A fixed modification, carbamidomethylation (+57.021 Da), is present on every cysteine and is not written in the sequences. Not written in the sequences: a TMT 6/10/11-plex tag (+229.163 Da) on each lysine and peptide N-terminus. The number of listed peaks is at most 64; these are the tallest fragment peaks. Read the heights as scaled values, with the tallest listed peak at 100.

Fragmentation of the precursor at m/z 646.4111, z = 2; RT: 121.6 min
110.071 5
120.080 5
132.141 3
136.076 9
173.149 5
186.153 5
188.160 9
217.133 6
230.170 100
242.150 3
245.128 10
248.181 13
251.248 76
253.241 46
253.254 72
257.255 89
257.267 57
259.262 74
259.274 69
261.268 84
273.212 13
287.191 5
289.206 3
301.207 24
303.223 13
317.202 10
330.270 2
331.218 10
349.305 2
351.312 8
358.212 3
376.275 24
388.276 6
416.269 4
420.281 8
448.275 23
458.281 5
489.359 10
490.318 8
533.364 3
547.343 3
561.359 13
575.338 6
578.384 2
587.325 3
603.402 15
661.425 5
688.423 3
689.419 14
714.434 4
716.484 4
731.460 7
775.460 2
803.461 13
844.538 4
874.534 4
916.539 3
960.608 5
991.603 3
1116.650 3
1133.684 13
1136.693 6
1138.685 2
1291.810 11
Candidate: AFLQNLK, probability 0.99
Modified residues: only the fixed ones; Mass error: +0.8 ppm; Matched intensity: 28%; Bond coverage: 6 of 6; Protein: cystathionine gamma-lyase (AM593_02859, A0A3L5TR45); Protein positions: 262-268; Order not shown by the fragments: none
Peak annotations: 376.275 y1 +K | 489.359 y2 +L | 603.402 y3 +N | 731.460 y4 +Q | 844.538 y5 +L | 301.207 b1 +A | 448.275 b2 +F | 561.359 b3 +L | 689.419 b4 +Q | 803.461 b5 +N | 916.539 b6 +L | 714.434 y4-NH3 | 273.212 a1 | 420.281 a2 | 533.364 a3 | 661.425 a4 | 1291.810 p | 120.080 imm. F | 230.170 intact tag

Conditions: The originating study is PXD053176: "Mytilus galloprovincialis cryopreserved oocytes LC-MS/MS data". The sample was obtained from Mytilus galloprovincialis. Conditions of this sample: material: oocytes; multiplexed conditions: seawater control, DMSO 1.5 M, ethylene glycol 1.5 M, each cryoprotectant with flash freezing or monitored slow freezing; fraction: 8. The proteins had been digested by trypsin. Instrument for these spectra: LTQ Orbitrap Elite.